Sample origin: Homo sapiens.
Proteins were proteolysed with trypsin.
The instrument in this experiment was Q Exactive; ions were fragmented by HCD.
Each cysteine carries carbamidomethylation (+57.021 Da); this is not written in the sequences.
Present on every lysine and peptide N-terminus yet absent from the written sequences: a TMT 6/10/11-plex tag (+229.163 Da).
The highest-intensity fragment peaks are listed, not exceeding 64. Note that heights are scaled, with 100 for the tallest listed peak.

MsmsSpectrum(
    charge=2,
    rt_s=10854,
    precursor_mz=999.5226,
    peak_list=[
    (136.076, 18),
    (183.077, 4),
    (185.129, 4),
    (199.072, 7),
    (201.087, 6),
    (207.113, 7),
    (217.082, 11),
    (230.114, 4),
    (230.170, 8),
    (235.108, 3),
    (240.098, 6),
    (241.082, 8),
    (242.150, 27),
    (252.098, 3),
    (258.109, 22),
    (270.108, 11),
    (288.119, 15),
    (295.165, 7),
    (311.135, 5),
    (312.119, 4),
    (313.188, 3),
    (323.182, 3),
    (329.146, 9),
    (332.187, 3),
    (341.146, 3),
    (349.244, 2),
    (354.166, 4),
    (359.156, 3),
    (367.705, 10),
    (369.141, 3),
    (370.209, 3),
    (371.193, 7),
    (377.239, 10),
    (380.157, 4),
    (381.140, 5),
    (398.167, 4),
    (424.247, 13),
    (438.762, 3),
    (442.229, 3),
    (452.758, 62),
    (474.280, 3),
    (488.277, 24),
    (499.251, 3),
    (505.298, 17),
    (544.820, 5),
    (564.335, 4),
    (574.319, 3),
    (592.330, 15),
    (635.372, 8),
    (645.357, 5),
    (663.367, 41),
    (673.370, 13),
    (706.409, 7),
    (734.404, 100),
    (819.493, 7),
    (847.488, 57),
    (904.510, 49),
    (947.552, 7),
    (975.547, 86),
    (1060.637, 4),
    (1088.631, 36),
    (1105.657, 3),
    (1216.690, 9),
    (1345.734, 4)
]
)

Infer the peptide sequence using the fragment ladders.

Precursor m/z = 999.5226, charge = 2+, neutral mass = 1997.031 Da.

With a proton (1.007) as the starting point, the b ladder from the N-terminus reads:
b1 377.239: +376.232 = F with the terminal +229.16
b2 505.298: +128.059 = Q
b3 592.330: +87.032 = S
b4 663.367: +71.037 = A
b5 734.404: +71.037 = A
b6 847.488: +113.084 = L/I
b7 904.510: +57.022 = G
b8 975.547: +71.037 = A
b9 1088.631: +113.084 = L/I
b10 1216.690: +128.059 = Q
b11 1345.734: +129.044 = E
MH+ - H2O - last b ion: 634.29 = a stretch that the mass alone does not identify

These singly charged ions give only part of the sequence: FQSAALGALQE<gap 634.29>. Each L may be isoleucine.

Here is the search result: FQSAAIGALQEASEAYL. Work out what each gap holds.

- ASEAYL: calculated 634.296, observed 634.29
Calculated mass 1997.031 Da; observed 1997.031 Da.

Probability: 0.99
Identified fragments:
- b_5, 734.40
- b_8, 975.55
- b_6, 847.49
- b_7, 904.51
- b_4, 663.37
- b_9, 1088.63
- int(LQ), 242.15
- int(QE), 258.11
- imm. Y, 136.08
- b_2, 505.30
- b_3, 592.33
- int(EAS), 288.12
- int(EAS-18), 270.11
- int(SE), 217.08
- b_1, 377.24
- int(QEA), 329.15
- b_10, 1216.69
- whole tag, 230.17
- a_4, 635.37
- int(AY-28), 207.11
- a_8, 947.55
- int(LQE), 371.19
- y_2, 295.17
- int(SE-18), 199.07
- a_5, 706.41
- a_6, 819.49
- int(QE-18), 240.10
- int(EA), 201.09
- b_4-18, 645.36
- int(QEA-18), 311.14
- int(SAA), 230.11
- b_11, 1345.73
- a_3, 564.34
- int(EA-18), 183.08
- a_9, 1060.64
- int(AI), 185.13
- int(AY), 235.11
- int(ALQ), 313.19
- b_3-18, 574.32
- int(ALQE), 442.23
- int(GALQ), 370.21
- int(ASEA), 359.16
- a_1, 349.24